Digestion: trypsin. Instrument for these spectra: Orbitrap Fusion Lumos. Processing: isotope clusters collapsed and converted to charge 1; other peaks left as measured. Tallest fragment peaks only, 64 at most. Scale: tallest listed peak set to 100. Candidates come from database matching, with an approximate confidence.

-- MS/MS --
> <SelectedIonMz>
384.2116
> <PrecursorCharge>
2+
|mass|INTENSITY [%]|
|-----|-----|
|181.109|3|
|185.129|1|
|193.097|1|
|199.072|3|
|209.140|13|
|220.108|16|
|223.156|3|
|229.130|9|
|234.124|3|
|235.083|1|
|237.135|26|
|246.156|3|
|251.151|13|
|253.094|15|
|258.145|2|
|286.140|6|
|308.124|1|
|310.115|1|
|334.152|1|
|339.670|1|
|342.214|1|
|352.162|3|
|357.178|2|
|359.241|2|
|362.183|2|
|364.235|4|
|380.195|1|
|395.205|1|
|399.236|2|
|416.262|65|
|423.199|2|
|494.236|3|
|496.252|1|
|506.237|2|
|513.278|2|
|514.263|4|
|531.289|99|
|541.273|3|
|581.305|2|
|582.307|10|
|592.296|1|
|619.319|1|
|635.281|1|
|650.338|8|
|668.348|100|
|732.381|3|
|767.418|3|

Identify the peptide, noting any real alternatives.
1. VHDGLAR 0.99

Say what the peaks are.
246.156 -> y2; 359.241 -> y3; 416.262 -> y4; 531.289 -> y5; 668.348 -> y6; 237.135 -> b2; 352.162 -> b3; 229.130 -> y2-NH3; 342.214 -> y3-NH3; 399.236 -> y4-NH3; 513.278 -> y5-H2O; 514.263 -> y5-NH3; 650.338 -> y6-H2O; 334.152 -> b3-H2O; 209.140 -> a2; 767.418 -> precursor; 185.129 -> internal-LA; 253.094 -> internal-HD; 286.140 -> internal-DGL; 310.115 -> internal-HDG; 357.178 -> internal-DGLA; 423.199 -> internal-HDGL

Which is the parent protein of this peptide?
Small ribosomal subunit protein eS12 (RPS12, P48589), residues 37 to 43.

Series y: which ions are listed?
y2, y3, y4, y5 and y6.

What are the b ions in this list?
b2 and b3.

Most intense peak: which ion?
The peak at m/z 668.348 belongs to y6, i.e. the last 6 residues (HDGLAR), charge 1+.